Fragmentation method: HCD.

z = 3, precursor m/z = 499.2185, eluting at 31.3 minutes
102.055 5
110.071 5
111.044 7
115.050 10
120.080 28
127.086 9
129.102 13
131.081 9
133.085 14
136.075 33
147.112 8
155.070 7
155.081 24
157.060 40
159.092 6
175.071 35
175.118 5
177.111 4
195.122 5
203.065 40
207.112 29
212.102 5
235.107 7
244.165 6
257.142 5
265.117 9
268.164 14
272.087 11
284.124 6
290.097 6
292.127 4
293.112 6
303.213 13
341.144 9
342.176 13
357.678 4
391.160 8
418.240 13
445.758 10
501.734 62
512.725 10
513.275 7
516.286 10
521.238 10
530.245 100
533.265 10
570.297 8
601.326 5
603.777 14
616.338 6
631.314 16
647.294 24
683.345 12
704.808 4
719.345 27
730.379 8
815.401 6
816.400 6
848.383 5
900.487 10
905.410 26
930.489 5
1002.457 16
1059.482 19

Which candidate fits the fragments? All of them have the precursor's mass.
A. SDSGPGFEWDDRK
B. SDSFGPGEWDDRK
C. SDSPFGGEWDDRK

B = SDSFGPGEWDDRK. Matched b and y fragment ions: 11 for A, 16 for B and 12 for C.

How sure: 99%
Fragment assignments: {"y1 +K": 147.112, "y2 +R": 303.213, "y3 +D": 418.240, "y4 +D": 533.265, "y5 +W": 719.345, "y6 +E": 848.383, "y7 +G": 905.410, "y8 +P": 1002.457, "y8^2": 501.734, "y9 +G": 1059.482, "y9^2": 530.245, "y10^2 +F": 603.777, "y11^2 +S": 647.294, "y12^2 +D": 704.808, "b2 +SD": 203.065, "b3 +S": 290.097, "y1-H2O": 129.102, "y9-H2O^2": 521.238, "b3-H2O": 272.087, "a2": 175.071, "int GP-CO": 127.086, "int GP": 155.081, "int SF-CO": 207.112, "int GPG": 212.102, "int SF": 235.107, "int PGE": 284.124, "int SFG": 292.127, "int GPGE": 341.144, "immonium E": 102.055, "immonium F": 120.080, "immonium W": 159.092}